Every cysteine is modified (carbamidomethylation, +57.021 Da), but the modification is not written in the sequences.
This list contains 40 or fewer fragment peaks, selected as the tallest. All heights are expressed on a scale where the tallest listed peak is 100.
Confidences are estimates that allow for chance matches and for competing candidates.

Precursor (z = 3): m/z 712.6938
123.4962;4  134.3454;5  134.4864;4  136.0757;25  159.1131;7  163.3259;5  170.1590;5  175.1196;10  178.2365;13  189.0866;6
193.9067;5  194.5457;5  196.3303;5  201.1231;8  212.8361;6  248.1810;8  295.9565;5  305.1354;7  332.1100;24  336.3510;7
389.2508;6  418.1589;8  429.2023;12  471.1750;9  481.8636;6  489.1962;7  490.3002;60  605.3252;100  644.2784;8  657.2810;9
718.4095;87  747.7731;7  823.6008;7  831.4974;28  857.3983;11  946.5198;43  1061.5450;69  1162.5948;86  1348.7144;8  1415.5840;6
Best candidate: TSNDASVLSVTDDLIDTTIR
Certainty: 99%
PTMs: none; Chemical formula: C88H150N24O37; Calculated monoisotopic mass: 2135.0594 Da; Explained intensity: 77%; Protein: LOW QUALITY PROTEIN: baculoviral IAP repeat-containing protein 6-like (LOC113492500, A0A7E5VBV7); Location: 3486-3505; Protein's organism: Trichoplusia ni
Interpreted peaks: 175.1196 [y1]; 389.2508 [y3]; 490.3002 [y4]; 605.3252 [y5]; 718.4095 [y6]; 831.4974 [y7]; 946.5198 [y8]; 1061.5450 [y9]; 1162.5948 [y10]; 1348.7144 [y12]; 189.0866 [b2]; 418.1589 [b4]; 489.1962 [b5]; 657.2810 [b7-H2O]; 857.3983 [b9-H2O]; 201.1231 [int. LS]; 332.1100 [int. TDD]

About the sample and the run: Organisms in this study: Spodoptera frugiperda and Trichoplusia ni. The sample: strain: High Five; material: cells; extract: tryptic peptides, high pH reversed-phase prefractionated; method: MaxQuant Andromeda peak list, HCD FTMS. enzyme=trypsin. Note that fragments of known charge are reported as if singly charged.